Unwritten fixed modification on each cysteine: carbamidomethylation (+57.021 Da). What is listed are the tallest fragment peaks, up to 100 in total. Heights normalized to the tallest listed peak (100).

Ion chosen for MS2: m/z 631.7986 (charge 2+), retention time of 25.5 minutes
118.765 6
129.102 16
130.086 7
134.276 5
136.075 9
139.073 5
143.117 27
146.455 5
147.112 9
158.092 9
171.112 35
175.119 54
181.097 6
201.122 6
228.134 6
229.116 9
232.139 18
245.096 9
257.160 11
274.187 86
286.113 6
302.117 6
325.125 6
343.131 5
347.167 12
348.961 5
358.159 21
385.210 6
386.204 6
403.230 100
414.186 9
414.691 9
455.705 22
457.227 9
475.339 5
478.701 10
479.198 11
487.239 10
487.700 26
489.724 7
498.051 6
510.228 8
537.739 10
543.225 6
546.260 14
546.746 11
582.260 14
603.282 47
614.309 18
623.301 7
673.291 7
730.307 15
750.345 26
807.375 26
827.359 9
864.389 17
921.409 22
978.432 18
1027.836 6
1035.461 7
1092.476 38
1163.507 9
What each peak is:
y1: 175.119
y5: 546.260
y6: 603.282
y7: 750.345
y8: 807.375
y9: 864.389
y10: 921.409
y11: 978.432
y11^2: 489.724
y12: 1035.461
y13: 1092.476
y13^2: 546.746
y14: 1163.507
y14^2: 582.260
b2: 171.112
b3: 228.134
y1-NH3: 158.092
y13-H2O^2: 537.739
a2: 143.117
ID: VAGGGGGGFGGANER
Confidence: 99%
Molecular formula: C51H79N19O19
Calculated mass: 1261.5800 Da
Mass error: +2.1 ppm
Matched intensity: 41%

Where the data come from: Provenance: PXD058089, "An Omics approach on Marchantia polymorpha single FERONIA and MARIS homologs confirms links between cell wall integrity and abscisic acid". Source organism: Marchantia polymorpha. Sample details: run type: fraction series; material: thallus with rhizoids; pooled conditions: Tak-1, Tak-2, Mpfer-1, Mpmri-1; extract: strong cation exchange fractionation; fraction: SCX fraction 6. Digestion of the proteins employed trypsin. The fragmentation method was HCD, and the measurements were made on Q Exactive Plus.